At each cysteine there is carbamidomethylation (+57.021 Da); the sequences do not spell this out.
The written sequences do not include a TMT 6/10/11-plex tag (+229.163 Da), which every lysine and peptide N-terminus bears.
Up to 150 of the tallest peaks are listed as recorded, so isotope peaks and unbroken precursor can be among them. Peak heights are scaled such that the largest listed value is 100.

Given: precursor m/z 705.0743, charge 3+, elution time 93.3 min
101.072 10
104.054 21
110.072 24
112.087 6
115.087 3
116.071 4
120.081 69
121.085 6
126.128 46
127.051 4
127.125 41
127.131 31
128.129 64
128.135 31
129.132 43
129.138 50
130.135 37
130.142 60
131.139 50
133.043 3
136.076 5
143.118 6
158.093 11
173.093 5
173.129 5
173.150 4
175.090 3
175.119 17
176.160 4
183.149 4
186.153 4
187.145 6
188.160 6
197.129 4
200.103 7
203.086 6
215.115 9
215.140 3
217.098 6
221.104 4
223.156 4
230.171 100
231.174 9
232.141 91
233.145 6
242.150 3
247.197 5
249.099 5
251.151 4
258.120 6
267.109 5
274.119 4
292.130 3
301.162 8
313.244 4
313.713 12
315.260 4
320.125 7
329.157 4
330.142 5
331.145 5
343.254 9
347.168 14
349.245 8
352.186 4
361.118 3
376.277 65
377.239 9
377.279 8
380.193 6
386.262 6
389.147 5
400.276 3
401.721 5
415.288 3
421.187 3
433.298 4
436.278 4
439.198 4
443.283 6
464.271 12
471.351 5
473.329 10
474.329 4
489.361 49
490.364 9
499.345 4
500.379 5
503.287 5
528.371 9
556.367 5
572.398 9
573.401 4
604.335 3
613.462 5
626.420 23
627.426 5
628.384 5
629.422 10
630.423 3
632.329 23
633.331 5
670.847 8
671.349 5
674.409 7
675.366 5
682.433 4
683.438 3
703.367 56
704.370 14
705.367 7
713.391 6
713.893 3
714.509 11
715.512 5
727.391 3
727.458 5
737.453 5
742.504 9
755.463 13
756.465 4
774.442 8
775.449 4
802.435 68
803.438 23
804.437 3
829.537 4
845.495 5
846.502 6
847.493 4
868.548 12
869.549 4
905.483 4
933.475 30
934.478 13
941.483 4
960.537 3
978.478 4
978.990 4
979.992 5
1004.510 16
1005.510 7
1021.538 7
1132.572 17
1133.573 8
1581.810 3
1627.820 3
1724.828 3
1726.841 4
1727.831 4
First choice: LCEAVMAQILEHLK
Chance of being right: 99%
Formula: C88[13C]8H163N21[15N]2O25S2
Theoretical neutral mass: 2112.1841 Da
Error: +8.0 ppm
Share of listed intensity explained: 63%
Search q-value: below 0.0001
Source protein: VPS35 endosomal protein-sorting factor-like (Vps35l, Q8BWQ6)
Organism: Mus musculus
Precursor neutral mass: 2112.201 Da
Order not fixed by the main ion series: none
Identified fragments: 101.07 immonium Q, 104.05 immonium M, 110.07 immonium H, 126.13 reporter, 127.13 reporter, 127.13 reporter, 128.13 reporter, 128.14 reporter, 129.13 reporter, 129.14 reporter, 130.14 reporter, 130.14 reporter, 131.14 reporter, 133.04 immonium C(cam), 230.17 tag ion, 231.17 tag ion M+1, 313.71 y(3) 2+, 315.26 a(1), 331.15 int. MAQ, 343.25 b(1), 361.12 int. CEA, 376.28 y(1), 377.28 y(1) M+1, 380.19 int. LEH, 471.35 y(2)-H2O, 489.36 y(2), 490.36 y(2) M+1, 503.29 b(2), 604.34 a(3), 626.42 y(3), 627.43 y(3) M+1, 632.33 b(3), 633.33 b(3) M+1, 703.37 b(4), 704.37 b(4) M+1, 705.37 b(4) M+2, 737.45 y(4)-H2O, 755.46 y(4), 756.47 y(4) M+1, 774.44 a(5), 775.45 a(5) M+1, 802.44 b(5), 803.44 b(5) M+1, 804.44 b(5) M+2, 868.55 y(5), 869.55 y(5) M+1, 905.48 a(6), 933.48 b(6), 934.48 b(6) M+1, 1004.51 b(7), 1005.51 b(7) M+1, 1132.57 b(8), 1133.57 b(8) M+1

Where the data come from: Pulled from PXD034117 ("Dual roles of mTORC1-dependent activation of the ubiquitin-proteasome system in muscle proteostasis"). The analysed material came from Mus musculus. Conditions of this sample: material: skeletal muscle. Protein cleavage by trypsin. Acquired on Q Exactive HF.